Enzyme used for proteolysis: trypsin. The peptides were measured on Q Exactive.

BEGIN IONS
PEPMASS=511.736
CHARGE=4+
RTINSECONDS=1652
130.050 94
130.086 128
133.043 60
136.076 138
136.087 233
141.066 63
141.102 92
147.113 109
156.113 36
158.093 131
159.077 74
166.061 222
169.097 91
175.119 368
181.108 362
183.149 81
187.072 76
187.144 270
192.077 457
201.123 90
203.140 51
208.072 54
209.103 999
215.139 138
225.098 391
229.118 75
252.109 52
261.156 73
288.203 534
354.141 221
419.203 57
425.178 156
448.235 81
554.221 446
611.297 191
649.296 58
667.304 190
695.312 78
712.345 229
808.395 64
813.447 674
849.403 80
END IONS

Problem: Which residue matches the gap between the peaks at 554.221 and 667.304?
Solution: That is a gap of 113.083, so it matches leucine or isoleucine (L/I) (residue mass 113.084).

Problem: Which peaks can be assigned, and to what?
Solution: y1 (175.119); y2 (288.203); y3 (448.235); y4 (611.297); y5 (712.345); y6 (849.403); b2 (225.098); b3 (354.141); b4 (425.178); b5 (554.221); b6 (667.304); y1-NH3 (158.093); y5-NH3 (695.312); b6-H2O (649.296); int(EG-CO) (159.077); int(EG) (187.072); int(VE-CO) (201.123); int(VE) (229.118); int(NH) (252.109); Imm-C(cam) (133.043); Imm-Y (136.076)

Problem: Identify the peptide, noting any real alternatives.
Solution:
  SHEAEIVEGENHTYC[Carbamidomethyl]IR - firm

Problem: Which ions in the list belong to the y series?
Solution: y1, y2, y3, y4, y5 and y6.

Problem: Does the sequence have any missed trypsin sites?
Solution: No site was missed.

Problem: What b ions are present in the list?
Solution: b2, b3, b4, b5 and b6.

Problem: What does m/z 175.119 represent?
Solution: At m/z 175.119 the ion is y1, which denotes the last residue (R), charge 1+.